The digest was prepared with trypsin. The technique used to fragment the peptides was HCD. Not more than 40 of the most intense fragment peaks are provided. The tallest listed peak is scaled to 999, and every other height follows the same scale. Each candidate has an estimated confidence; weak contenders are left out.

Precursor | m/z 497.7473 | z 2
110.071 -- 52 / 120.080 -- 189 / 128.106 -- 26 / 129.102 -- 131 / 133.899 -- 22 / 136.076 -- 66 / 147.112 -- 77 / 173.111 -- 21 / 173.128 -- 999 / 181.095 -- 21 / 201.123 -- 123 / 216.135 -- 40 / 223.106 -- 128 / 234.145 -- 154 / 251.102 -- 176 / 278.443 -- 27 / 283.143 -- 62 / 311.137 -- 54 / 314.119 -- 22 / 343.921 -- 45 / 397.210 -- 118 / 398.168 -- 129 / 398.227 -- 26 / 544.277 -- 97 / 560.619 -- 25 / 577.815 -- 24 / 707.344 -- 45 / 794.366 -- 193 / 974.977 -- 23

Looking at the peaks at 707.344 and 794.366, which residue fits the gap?
Spacing 87.022 -> serine (S), residue mass 87.032.

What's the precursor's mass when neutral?
993.480 Da, obtained as 2 × (m/z − 1.00728).

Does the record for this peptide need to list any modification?
No modifications to list.

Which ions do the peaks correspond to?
[(147.112, "y1"), (234.145, "y2"), (397.210, "y3"), (544.277, "y4"), (707.344, "y5"), (794.366, "y6"), (201.123, "b2"), (129.102, "y1-H2O"), (216.135, "y2-H2O"), (173.128, "a2"), (223.106, "int SY-CO"), (251.102, "int SY"), (283.143, "int YF-CO"), (311.137, "int YF"), (120.080, "immonium F"), (136.076, "immonium Y")]

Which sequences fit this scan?
SLSYFYSK (confident, 99%)

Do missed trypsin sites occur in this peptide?
Missed cleavages: none.

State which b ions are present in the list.
b2.

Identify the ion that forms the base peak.
The annotation at m/z 173.128 is a2, which stands for the first 2 residues (SL), charge 1+, minus CO.